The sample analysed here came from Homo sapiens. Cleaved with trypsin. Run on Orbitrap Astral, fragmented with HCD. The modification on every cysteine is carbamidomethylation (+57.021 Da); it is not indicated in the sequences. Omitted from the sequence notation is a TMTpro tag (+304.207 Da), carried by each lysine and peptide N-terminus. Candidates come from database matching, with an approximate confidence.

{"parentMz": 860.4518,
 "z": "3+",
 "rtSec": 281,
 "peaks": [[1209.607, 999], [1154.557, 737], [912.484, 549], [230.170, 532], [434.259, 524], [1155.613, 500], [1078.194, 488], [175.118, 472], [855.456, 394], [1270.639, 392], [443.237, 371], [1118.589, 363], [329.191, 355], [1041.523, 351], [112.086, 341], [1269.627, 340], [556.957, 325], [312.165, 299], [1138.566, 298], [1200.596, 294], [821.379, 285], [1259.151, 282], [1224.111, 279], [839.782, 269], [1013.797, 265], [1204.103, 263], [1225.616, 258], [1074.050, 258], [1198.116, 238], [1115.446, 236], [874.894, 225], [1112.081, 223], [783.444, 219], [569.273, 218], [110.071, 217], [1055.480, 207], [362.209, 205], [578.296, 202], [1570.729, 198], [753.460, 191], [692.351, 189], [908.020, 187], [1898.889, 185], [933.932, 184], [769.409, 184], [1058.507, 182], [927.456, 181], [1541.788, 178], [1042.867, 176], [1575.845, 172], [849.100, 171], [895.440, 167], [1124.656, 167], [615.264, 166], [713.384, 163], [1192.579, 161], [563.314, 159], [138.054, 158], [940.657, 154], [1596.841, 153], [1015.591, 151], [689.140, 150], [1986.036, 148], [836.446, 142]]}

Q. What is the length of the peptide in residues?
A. Peptide length = 18 residues.

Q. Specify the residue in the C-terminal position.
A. Arginine [R].

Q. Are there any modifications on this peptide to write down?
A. No, nothing to report.

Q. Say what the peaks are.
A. [(912.484, "y(9)"), (434.259, "b(1)"), (175.118, "y(1)"), (1270.639, "y(12)+i"), (443.237, "y(4)"), (329.191, "y(3)"), (1041.523, "y(10)"), (112.086, "imm(R-NH3)"), (1269.627, "y(12)"), (312.165, "y(3)-NH3"), (821.379, "b(4)"), (783.444, "y(8)"), (692.351, "b(3)"), (927.456, "b(11)^2"), (895.440, "y(9)-NH3")]

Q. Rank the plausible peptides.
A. EEEEGKDIEEGAIVNPGR, almost certain

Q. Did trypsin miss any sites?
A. Total missed: 1 (after K6).

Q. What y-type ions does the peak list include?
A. y1, y3, y4, y8, y9, y10 and y12.

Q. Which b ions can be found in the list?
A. b1, b3, b4 and b11.

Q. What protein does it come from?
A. Receptor-type tyrosine-protein phosphatase zeta (PTPRZ1, P23471), residues 430 to 447.